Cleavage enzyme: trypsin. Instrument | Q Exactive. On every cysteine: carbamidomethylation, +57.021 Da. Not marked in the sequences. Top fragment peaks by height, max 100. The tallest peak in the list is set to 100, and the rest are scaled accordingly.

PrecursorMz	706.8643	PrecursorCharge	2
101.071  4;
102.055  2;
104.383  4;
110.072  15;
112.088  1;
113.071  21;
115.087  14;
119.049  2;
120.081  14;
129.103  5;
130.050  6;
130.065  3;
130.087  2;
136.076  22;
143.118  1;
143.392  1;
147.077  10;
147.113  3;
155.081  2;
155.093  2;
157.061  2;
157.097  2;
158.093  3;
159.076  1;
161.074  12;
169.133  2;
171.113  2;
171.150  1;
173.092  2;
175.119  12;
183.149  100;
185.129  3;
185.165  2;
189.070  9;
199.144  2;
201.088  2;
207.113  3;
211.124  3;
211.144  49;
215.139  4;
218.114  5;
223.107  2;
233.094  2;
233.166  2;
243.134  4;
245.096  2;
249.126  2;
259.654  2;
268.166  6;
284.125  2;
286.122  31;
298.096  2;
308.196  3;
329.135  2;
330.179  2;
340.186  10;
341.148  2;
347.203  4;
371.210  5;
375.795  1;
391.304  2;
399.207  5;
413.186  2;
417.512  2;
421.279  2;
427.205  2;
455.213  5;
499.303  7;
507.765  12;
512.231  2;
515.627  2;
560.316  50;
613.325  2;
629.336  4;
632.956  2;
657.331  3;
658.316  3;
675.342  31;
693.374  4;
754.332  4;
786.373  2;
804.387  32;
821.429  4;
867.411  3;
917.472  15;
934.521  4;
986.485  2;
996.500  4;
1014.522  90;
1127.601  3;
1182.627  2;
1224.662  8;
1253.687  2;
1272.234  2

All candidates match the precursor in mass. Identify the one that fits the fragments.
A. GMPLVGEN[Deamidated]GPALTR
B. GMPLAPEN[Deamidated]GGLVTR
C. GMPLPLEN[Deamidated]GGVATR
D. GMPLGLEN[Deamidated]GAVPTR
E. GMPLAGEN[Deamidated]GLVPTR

C
Matched b and y ions per candidate: 8 for A, 8 for B, 13 for C, 8 for D and 8 for E.

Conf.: 99%
Peak assignments: [(183.149, "PL-CO internal"), (1014.522, "y(10)"), (560.316, "y(6)"), (211.144, "PL internal"), (804.387, "y(8)"), (286.122, "b(3)"), (675.342, "y(7)"), (917.472, "y(9)"), (507.765, "y(10)^2+"), (161.074, "a(2)"), (175.119, "y(1)"), (340.186, "PLE internal"), (189.070, "b(2)"), (1224.662, "y(12)"), (129.103, "GV-CO internal"), (371.210, "a(4)"), (399.207, "b(4)"), (455.213, "PLEN[Deamidated] internal"), (243.134, "LE internal"), (215.139, "LE-CO internal"), (347.203, "y(3)"), (308.196, "PLP internal"), (1127.601, "y(11)"), (657.331, "y(7)-H2O"), (658.316, "y(7)-NH3"), (158.093, "y(1)-NH3"), (155.081, "AT-H2O internal"), (786.373, "y(8)-H2O"), (102.055, "Imm-E"), (173.092, "AT internal"), (330.179, "y(3)-NH3"), (171.113, "VA internal"), (157.097, "GV internal"), (421.279, "PLPL internal"), (143.118, "VA-CO internal"), (112.088, "Imm-R-NH3")]